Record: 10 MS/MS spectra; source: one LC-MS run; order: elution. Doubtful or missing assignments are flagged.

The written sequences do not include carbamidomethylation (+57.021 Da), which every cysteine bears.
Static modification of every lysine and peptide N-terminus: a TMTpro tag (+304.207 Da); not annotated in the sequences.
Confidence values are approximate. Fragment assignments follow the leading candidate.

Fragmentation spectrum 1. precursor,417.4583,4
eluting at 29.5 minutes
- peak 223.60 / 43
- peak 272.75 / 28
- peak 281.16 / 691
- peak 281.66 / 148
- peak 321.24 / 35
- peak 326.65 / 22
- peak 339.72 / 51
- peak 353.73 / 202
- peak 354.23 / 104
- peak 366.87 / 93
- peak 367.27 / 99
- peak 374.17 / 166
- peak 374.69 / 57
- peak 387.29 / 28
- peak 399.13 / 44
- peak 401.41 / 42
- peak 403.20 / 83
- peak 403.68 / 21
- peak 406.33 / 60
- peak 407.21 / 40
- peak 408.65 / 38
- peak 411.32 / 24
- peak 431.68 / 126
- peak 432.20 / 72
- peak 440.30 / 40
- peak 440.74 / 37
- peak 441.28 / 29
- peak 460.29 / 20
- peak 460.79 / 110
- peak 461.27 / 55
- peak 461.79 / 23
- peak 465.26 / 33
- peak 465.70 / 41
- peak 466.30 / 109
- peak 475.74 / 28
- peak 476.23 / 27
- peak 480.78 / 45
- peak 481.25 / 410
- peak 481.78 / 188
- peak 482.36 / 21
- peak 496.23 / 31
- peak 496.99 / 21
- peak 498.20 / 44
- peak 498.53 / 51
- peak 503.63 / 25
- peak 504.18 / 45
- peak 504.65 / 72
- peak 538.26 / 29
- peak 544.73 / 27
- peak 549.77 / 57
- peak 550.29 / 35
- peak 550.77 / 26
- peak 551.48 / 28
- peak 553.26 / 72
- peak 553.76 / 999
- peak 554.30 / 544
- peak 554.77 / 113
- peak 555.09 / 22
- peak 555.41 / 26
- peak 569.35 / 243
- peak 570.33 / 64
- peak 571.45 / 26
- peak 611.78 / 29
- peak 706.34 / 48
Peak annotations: [(281.16, "y4(2+)"), (374.17, "y6(2+) +AN[Deamidated]"), (431.68, "y7(2+) +D"), (481.25, "y8(2+) +V"), (366.87, "y9(3+) +H"), (406.33, "b1 +T"), (569.35, "b2 +Y"), (706.34, "b3 +H"), (353.73, "b3(2+)"), (403.20, "b4(2+) +V"), (460.79, "b5(2+) +D"), (553.76, "b7(2+) +AN[Deamidated]"), (570.33, "b2 M+1")]
First choice: TYHVDAN[Deamidated]DRDR
Estimated probability: 90%

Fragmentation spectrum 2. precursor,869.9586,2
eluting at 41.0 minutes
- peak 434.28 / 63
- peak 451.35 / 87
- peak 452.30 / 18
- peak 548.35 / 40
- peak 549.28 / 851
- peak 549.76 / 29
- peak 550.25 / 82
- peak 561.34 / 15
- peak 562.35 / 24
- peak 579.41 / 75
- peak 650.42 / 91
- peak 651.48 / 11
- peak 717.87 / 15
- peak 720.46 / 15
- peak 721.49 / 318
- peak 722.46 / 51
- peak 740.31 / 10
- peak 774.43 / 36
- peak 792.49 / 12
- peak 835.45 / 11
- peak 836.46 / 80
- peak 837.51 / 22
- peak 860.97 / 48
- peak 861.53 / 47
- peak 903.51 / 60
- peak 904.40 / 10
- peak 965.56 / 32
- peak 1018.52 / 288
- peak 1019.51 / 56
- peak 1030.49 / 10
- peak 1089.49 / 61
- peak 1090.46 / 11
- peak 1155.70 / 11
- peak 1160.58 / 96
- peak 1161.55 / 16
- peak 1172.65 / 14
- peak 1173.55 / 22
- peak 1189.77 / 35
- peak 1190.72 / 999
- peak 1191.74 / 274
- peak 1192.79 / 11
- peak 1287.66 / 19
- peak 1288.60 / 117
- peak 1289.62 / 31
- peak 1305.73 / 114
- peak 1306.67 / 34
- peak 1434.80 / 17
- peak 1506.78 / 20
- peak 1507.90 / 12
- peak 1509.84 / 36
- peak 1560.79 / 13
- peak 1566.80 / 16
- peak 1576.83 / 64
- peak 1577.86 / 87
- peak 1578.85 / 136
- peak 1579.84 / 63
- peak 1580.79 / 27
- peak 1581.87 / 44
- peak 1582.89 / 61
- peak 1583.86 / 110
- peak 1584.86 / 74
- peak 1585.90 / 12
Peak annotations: [(451.35, "y1 +K"), (579.41, "y2 +Q"), (650.42, "y3 +A"), (721.49, "y4 +A"), (836.46, "y5 +D"), (965.56, "y6 +E"), (1190.72, "y8 +PQ"), (1305.73, "y9 +D"), (549.28, "b2 +ED"), (774.43, "b4 +PQ"), (903.51, "b5 +E"), (1018.52, "b6 +D"), (1089.49, "b7 +A"), (1160.58, "b8 +A"), (1288.60, "b9 +Q"), (562.35, "y2-NH3"), (1172.65, "y8-H2O"), (1173.55, "y8-NH3"), (1287.66, "y9-H2O"), (860.97, "prec-H2O(2+)"), (452.30, "y1 M+1"), (651.48, "y3 M+1"), (722.46, "y4 M+1"), (837.51, "y5 M+1"), (904.40, "b5 M+1"), (1019.51, "b6 M+1"), (1090.46, "b7 M+1"), (1161.55, "b8 M+1"), (1191.74, "y8 M+1"), (1289.62, "b9 M+1"), (1306.67, "y9 M+1")]
First choice: EDPQEDAAQK
Estimated probability: 99%

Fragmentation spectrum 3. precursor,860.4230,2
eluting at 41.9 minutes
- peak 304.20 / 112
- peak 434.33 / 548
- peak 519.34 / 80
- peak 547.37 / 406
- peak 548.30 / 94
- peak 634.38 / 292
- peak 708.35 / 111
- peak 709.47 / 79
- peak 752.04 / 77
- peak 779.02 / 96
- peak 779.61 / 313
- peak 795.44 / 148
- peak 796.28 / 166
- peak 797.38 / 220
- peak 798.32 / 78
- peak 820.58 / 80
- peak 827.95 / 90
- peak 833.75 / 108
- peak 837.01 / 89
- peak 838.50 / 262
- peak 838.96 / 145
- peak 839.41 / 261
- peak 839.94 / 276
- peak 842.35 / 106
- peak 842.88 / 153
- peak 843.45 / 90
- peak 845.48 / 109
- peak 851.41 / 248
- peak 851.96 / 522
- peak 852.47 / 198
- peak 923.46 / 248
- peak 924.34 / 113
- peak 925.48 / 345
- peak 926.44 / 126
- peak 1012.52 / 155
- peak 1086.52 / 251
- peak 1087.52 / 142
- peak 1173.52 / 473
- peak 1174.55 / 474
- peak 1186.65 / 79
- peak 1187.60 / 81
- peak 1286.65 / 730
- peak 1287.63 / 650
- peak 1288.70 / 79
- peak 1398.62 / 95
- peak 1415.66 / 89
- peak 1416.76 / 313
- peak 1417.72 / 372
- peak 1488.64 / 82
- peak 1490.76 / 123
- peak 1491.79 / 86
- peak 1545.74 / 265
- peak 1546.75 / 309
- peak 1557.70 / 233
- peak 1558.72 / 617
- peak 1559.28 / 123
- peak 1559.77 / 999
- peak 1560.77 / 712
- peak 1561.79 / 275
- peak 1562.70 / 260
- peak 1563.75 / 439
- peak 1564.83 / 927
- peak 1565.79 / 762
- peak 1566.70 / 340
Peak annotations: [(304.20, "y2 +ER"), (708.35, "y6"), (795.44, "y7 +S"), (923.46, "y8 +Q"), (1086.52, "y9 +Y"), (1173.52, "y10 +S"), (1286.65, "y11 +I"), (434.33, "b1 +E"), (547.37, "b2 +I"), (634.38, "b3 +S"), (797.38, "b4 +Y"), (925.48, "b5 +Q"), (1012.52, "b6 +S"), (1186.65, "b8 +SS"), (1416.76, "b10 +TE"), (1545.74, "b11 +E"), (1398.62, "b10-H2O"), (519.34, "a2"), (851.41, "prec-H2O(2+)"), (548.30, "b2 M+1"), (798.32, "b4 M+1"), (924.34, "y8 M+1"), (926.44, "b5 M+1"), (1087.52, "y9 M+1"), (1546.75, "b11 M+1")]
First choice: EISYQSSSTEER
Estimated probability: 99%

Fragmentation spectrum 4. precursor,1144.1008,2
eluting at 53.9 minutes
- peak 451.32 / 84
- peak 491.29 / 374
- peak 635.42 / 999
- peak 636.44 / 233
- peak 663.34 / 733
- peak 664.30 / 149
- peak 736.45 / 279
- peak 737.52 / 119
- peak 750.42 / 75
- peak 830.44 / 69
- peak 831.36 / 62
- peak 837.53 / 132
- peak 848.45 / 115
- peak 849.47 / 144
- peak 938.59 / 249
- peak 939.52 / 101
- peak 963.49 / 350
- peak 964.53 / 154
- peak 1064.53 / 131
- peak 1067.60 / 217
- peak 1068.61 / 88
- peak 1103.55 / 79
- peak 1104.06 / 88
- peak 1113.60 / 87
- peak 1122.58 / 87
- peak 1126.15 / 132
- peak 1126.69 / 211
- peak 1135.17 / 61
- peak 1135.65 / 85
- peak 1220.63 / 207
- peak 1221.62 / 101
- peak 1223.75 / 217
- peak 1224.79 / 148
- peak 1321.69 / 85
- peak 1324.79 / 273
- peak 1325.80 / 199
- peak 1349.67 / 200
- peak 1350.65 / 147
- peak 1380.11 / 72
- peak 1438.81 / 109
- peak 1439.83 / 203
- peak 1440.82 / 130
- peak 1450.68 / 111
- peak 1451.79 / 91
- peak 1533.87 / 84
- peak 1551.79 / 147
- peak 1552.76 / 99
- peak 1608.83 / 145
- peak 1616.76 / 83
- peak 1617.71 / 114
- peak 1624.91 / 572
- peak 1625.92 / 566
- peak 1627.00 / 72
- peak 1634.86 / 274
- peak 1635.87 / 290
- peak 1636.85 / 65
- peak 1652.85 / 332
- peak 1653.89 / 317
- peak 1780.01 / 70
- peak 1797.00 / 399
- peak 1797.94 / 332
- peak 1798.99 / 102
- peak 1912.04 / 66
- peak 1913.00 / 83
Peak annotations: [(451.32, "y1 +K"), (635.42, "y3 +PS"), (736.45, "y4 +T"), (837.53, "y5 +T"), (938.59, "y6 +T"), (1067.60, "y7 +E"), (1223.75, "y9 +GV"), (1324.79, "y10 +T"), (1438.81, "y11 +N"), (1624.91, "y13 +SV"), (1797.00, "y15 +GN[Deamidated]"), (1912.04, "y16 +D"), (491.29, "b2 +AD"), (663.34, "b4 +GN[Deamidated]"), (750.42, "b5 +S"), (849.47, "b6 +V"), (963.49, "b7 +N"), (1064.53, "b8 +T"), (1220.63, "b10 +GV"), (1349.67, "b11 +E"), (1450.68, "b12 +T"), (1551.79, "b13 +T"), (1652.85, "b14 +T"), (1780.01, "y15-NH3"), (1103.55, "b9-H2O"), (1634.86, "b14-H2O"), (1321.69, "a11"), (1135.17, "prec-H2O(2+)"), (636.44, "y3 M+1"), (664.30, "b4 M+1"), (737.52, "y4 M+1"), (939.52, "y6 M+1"), (964.53, "b7 M+1"), (1068.61, "y7 M+1"), (1221.62, "b10 M+1"), (1224.79, "y9 M+1"), (1325.80, "y10 M+1"), (1350.65, "b11 M+1"), (1451.79, "b12 M+1"), (1552.76, "b13 M+1"), (1625.92, "y13 M+1"), (1635.87, "b14-H2O M+1"), (1653.89, "b14 M+1"), (1797.94, "y15 M+1"), (1913.00, "y16 M+1")]
First choice: ADGN[Deamidated]SVNTGVETTTPSK
Estimated probability: 95%

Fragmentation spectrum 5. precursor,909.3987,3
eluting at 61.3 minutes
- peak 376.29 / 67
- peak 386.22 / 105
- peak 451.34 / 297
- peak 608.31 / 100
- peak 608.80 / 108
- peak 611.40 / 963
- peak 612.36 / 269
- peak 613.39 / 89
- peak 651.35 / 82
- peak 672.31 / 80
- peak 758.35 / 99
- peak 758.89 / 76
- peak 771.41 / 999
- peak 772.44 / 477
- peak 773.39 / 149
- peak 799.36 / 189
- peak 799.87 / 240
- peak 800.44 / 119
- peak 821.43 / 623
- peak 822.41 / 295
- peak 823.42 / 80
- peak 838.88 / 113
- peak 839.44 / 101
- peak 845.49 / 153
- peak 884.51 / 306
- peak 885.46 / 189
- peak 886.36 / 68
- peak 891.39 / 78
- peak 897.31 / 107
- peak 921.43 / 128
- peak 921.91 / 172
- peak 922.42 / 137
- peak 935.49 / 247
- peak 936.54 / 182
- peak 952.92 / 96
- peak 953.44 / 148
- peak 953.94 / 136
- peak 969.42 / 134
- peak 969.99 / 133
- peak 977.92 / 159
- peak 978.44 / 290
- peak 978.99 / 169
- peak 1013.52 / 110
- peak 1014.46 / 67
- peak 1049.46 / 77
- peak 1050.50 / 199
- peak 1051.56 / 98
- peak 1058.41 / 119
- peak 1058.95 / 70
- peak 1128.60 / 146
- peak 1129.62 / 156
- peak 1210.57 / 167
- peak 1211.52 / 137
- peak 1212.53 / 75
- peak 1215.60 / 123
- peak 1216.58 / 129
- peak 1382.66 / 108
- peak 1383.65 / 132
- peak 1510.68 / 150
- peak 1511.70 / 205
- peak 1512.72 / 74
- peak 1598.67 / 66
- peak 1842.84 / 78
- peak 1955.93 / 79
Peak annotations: [(451.34, "y1 +K"), (611.40, "y2 +C"), (771.41, "y3 +C"), (386.22, "y3(2+)"), (884.51, "y4 +L"), (1013.52, "y5 +E"), (1128.60, "y6 +D"), (1215.60, "y7 +S"), (608.31, "y7(2+)"), (672.31, "y8(2+) +Q"), (758.35, "y10(2+) +GD"), (952.92, "y13(2+) +NDC"), (376.29, "b1 +A"), (651.35, "b3 +CD"), (821.43, "b5 +GI"), (935.49, "b6 +N"), (1050.50, "b7 +D"), (1210.57, "b8 +C"), (1382.66, "b10 +GD"), (1510.68, "b11 +Q"), (799.36, "b12(2+) +S"), (921.43, "b14(2+) +DE"), (977.92, "b15(2+) +L"), (1058.41, "b16(2+) +C"), (612.36, "y2 M+1"), (772.44, "y3 M+1"), (822.41, "b5 M+1"), (885.46, "y4 M+1"), (936.54, "b6 M+1"), (1014.46, "y5 M+1"), (1051.56, "b7 M+1"), (1211.52, "b8 M+1")]
First choice: ACDGINDCGDQSDELCCK isolated at M+1
Estimated probability: 45%
Other possibilities: ACDGINDCGDQ[Deamidated]SDELCCK (confidence 30%); ACDGIN[Deamidated]DCGDQSDELCCK (confidence 10%)

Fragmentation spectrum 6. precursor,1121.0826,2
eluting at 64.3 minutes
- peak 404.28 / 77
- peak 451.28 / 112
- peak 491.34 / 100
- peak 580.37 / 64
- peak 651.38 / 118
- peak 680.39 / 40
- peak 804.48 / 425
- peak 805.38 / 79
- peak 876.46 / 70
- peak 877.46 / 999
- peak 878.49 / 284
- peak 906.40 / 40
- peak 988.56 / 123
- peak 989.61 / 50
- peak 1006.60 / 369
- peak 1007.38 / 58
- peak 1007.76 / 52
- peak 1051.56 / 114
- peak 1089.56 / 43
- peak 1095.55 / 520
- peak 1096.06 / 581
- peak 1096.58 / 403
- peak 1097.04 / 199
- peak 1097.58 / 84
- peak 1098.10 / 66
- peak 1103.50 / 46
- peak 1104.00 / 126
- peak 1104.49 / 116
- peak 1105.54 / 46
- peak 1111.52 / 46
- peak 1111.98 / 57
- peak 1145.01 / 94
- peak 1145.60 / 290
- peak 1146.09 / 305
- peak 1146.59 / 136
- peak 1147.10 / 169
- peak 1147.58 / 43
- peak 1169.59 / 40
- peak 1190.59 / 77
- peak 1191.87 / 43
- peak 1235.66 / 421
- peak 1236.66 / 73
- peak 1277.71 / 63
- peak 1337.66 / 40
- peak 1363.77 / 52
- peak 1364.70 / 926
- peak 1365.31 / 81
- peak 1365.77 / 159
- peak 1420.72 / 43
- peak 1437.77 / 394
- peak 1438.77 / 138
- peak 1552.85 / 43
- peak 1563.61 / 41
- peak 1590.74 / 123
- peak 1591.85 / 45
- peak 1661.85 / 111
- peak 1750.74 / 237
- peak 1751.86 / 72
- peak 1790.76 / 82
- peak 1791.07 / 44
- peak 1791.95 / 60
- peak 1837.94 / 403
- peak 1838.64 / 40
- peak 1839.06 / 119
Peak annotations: [(451.28, "y1 +K"), (580.37, "y2 +E"), (651.38, "y3 +A"), (877.46, "y5 +PE"), (1006.60, "y6 +E"), (1190.59, "y8 +AI"), (1277.71, "y9 +S"), (1437.77, "y10 +C"), (1552.85, "y11 +D"), (1750.74, "y13 +PT"), (1837.94, "y14 +S"), (404.28, "b1 +V"), (491.34, "b2 +S"), (804.48, "b5 +PTD"), (1051.56, "b7 +CS"), (1235.66, "b9 +AI"), (1364.70, "b10 +E"), (1590.74, "b12 +PE"), (1661.85, "b13 +A"), (1790.76, "b14 +E"), (988.56, "y6-H2O"), (1420.72, "y10-NH3"), (1104.49, "b8-H2O"), (805.38, "b5 M+1"), (878.49, "y5 M+1"), (1105.54, "b8-H2O M+1"), (1236.66, "b9 M+1"), (1438.77, "y10 M+1"), (1591.85, "b12 M+1"), (1751.86, "y13 M+1")]
First choice: VSPTDCSAIEPEAEK
Estimated probability: 99%

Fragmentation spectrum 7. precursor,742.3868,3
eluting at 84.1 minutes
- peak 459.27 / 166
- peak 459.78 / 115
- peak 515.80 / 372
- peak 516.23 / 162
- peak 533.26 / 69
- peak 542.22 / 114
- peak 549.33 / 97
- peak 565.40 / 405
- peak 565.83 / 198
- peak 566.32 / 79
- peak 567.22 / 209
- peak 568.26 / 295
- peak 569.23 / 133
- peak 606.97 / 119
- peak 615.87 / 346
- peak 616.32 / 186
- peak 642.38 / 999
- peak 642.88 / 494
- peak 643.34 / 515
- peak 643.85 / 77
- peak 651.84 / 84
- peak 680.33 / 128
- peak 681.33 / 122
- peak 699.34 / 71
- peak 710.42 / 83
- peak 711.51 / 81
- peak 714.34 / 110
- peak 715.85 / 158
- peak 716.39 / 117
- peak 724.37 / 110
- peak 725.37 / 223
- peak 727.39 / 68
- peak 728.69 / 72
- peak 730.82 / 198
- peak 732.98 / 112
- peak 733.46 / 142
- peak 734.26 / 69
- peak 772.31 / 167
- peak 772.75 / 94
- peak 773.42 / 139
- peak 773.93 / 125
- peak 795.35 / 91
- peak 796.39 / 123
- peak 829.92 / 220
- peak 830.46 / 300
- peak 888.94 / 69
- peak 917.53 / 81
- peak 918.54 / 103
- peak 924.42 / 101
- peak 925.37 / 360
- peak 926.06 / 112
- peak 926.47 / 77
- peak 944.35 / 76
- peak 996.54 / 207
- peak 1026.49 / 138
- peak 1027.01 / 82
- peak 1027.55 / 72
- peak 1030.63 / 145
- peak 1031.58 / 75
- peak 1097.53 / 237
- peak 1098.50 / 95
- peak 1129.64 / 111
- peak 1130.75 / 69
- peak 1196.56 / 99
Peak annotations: [(567.22, "y4"), (680.33, "y5 +L"), (795.35, "y6 +D"), (924.42, "y7 +E"), (533.26, "b2 +DI"), (917.53, "b7"), (1030.63, "b8 +I"), (515.80, "b8(2+)"), (1129.64, "b9 +V"), (565.40, "b9(2+)"), (615.87, "b10(2+) +T"), (715.85, "b12(2+) +AE"), (829.92, "b14(2+) +DL"), (944.35, "b16(2+) +N[Deamidated]N"), (714.34, "b4-H2O"), (606.97, "b10-H2O(2+)"), (642.38, "b11-H2O(2+)"), (1031.58, "b8 M+1"), (1130.75, "b9 M+1")]
First choice: DIQAAGGIVTAEDLN[Deamidated]NYR
Estimated probability: 70%
Other possibilities: DIQAAGGIVTAEDLNN[Deamidated]YR (confidence 25%)

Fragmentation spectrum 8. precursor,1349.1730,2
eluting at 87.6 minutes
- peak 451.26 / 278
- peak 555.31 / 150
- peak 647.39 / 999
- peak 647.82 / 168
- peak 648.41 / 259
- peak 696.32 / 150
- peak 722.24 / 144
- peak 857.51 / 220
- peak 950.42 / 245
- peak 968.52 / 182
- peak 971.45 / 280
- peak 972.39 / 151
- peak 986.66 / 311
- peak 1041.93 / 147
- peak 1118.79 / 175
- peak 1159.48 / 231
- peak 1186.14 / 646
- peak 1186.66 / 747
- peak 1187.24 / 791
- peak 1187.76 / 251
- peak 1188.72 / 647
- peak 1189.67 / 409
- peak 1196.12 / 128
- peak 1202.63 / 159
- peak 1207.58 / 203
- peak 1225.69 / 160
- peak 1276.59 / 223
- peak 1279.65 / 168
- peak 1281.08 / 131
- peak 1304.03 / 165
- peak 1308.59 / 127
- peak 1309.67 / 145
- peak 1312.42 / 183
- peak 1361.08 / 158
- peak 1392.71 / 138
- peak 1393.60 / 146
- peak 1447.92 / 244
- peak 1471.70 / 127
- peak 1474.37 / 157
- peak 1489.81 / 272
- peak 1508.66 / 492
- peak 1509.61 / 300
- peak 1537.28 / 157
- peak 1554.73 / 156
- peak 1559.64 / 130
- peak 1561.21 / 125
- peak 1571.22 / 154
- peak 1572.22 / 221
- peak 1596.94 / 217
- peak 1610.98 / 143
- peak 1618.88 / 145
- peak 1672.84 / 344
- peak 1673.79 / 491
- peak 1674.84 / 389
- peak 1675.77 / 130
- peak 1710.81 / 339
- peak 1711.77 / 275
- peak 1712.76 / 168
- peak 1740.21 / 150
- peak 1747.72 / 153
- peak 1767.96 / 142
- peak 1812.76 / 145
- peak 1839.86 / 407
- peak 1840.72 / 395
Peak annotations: [(451.26, "y1 +K"), (647.39, "y3 +PV"), (857.51, "y5 +PI"), (986.66, "y6 +E"), (1188.72, "y8 +SD"), (1489.81, "y10 +WD"), (722.24, "b4"), (950.42, "b6 +EV"), (1207.58, "b8 +EQ"), (1393.60, "b9 +W"), (1508.66, "b10 +D"), (1710.81, "b12 +SD"), (1839.86, "b13 +E"), (1189.67, "y8 M+1"), (1509.61, "b10 M+1"), (1711.77, "b12 M+1"), (1840.72, "b13 M+1")]
First choice: AADCEVEQWDSDEPIPVK isolated at M+1
Estimated probability: 98%

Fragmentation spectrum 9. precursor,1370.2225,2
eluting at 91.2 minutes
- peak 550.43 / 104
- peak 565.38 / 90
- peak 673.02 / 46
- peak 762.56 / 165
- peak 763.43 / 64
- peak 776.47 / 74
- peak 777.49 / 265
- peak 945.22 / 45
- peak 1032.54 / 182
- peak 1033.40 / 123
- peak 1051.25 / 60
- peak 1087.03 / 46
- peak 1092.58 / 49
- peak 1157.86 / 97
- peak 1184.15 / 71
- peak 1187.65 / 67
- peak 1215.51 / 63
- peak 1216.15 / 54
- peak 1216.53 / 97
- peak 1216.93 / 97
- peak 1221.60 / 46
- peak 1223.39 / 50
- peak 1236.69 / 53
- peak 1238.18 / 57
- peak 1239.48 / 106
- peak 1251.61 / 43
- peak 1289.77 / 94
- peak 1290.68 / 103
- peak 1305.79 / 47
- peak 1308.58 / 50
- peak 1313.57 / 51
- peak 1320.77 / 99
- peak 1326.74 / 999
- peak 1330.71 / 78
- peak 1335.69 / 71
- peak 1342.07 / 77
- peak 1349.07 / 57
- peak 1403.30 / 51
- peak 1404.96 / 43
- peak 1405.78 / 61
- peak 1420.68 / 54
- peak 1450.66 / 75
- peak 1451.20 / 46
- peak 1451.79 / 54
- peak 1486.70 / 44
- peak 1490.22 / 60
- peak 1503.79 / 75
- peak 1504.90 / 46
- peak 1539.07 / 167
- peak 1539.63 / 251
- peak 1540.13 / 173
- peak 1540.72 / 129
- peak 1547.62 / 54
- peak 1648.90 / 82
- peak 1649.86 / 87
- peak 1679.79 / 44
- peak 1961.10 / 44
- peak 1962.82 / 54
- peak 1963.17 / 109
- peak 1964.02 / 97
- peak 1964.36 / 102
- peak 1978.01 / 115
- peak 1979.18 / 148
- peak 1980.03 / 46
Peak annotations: [(550.43, "y2 +VK"), (762.56, "y4 +PD"), (1236.69, "y8"), (1335.69, "y9 +V"), (1450.66, "y10 +D"), (1648.90, "y12 +VV"), (1289.77, "b9"), (1503.79, "b11 +DV"), (1978.01, "b15"), (1961.10, "b15-NH3"), (763.43, "y4 M+1"), (1504.90, "b11 M+1"), (1649.86, "y12 M+1"), (1979.18, "b15 M+1")]
First choice: TPEVTCVVVDVSQ[Deamidated]EEPDVK
Estimated probability: 65%

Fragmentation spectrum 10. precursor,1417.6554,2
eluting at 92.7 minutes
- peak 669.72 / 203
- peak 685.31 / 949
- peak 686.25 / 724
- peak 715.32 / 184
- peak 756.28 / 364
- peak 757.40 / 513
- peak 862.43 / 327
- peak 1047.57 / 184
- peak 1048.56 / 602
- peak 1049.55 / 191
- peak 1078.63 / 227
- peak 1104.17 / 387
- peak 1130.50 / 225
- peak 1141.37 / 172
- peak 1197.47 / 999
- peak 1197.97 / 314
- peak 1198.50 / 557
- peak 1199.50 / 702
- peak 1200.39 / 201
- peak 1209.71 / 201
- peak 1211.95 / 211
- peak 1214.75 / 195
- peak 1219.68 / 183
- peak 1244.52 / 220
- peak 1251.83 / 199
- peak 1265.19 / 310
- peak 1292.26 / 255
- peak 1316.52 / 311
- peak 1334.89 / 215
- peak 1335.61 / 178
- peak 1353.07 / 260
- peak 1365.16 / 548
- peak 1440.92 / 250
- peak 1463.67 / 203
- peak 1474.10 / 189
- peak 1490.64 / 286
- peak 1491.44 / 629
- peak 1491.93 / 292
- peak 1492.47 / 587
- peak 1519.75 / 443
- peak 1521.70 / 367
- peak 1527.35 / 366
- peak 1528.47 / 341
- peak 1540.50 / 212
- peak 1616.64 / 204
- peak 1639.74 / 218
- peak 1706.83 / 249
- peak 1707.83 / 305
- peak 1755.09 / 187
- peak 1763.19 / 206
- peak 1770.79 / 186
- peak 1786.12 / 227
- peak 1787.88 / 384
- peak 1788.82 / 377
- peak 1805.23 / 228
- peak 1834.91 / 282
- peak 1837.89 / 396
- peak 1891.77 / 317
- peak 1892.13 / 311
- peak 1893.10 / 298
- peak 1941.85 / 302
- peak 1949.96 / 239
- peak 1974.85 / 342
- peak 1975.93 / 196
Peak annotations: [(757.40, "y7"), (1787.88, "y18"), (1047.57, "b6"), (1219.68, "b8 +TA"), (1334.89, "b9 +D"), (1519.75, "b11 +NA"), (1834.91, "b14 +GEE"), (1891.77, "b15 +G"), (1770.79, "y18-NH3"), (1130.50, "b7-H2O"), (1491.93, "a11"), (1788.82, "y18 M+1")]
First choice: DNLTLWTADNAGEEGGEAPQEPQ[Deamidated]S
Estimated probability: 55%
Other possibilities: DNLTLWTADNAGEEGGEAPQ[Deamidated]EPQS (confidence 10%); DNLTLWTADNAGEEGGEAPQEPQS isolated at M+1 (confidence 5%)

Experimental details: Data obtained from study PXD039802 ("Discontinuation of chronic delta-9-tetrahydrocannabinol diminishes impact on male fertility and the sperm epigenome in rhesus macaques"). Organism: Macaca mulatta. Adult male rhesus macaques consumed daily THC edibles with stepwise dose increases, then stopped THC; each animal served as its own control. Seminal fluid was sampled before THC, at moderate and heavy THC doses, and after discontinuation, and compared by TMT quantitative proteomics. Conditions of this sample: run type: fraction series; material: seminal fluid; mixed conditions: pre-THC, moderate THC, heavy THC and post-discontinuation samples plus pooled reference. The digest was prepared with trypsin. Mass spectrometer: Orbitrap Fusion. Fragment m/z values are accurate only to about 0.5.